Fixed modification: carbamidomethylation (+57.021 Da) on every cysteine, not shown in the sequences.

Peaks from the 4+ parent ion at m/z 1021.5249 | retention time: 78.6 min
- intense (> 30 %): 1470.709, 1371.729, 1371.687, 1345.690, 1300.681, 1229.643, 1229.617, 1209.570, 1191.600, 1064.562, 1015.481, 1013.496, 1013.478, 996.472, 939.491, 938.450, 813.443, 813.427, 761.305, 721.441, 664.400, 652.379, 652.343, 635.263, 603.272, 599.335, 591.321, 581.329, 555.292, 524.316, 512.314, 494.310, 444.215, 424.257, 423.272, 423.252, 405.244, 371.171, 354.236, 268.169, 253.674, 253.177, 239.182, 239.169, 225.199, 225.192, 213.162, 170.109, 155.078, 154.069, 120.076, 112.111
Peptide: (+26)-ILTSASAGNDGPVLASITNFSPWSLSVAASTIDRDFFTK
Reliability: 35%
Competing matches: n/a
Observed mass: 4082.070 Da
Peak labels:
mz,ion
112.111,a1+
213.162,VL internal
225.199,a2+
354.236,b3+
371.171,SPW internal
423.252,b4-H2O+
494.310,b5-H2O+
512.314,b5+
581.329,b6-H2O+
599.335,b6+
652.379,b7-H2O+
813.427,y6+
938.450,b10-H2O+
996.472,b11-NH3+
1013.496,b11+
1064.562,y19++
1191.600,b13-H2O+
1209.570,b13+
1229.617,y10+
1300.681,y11+
1345.690,y24++
1371.687,y12+
1470.709,y13+

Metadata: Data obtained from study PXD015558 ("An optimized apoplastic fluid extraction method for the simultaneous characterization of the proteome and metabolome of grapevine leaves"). Species: Vitis vinifera. Experimental condition: material: leaf apoplastic fluid; extract: apoplastic proteins, methanol/ammonium acetate precipitated, in-gel trypsin digest. Digestion enzyme: trypsin. Spectra were acquired on TripleTOF 6600.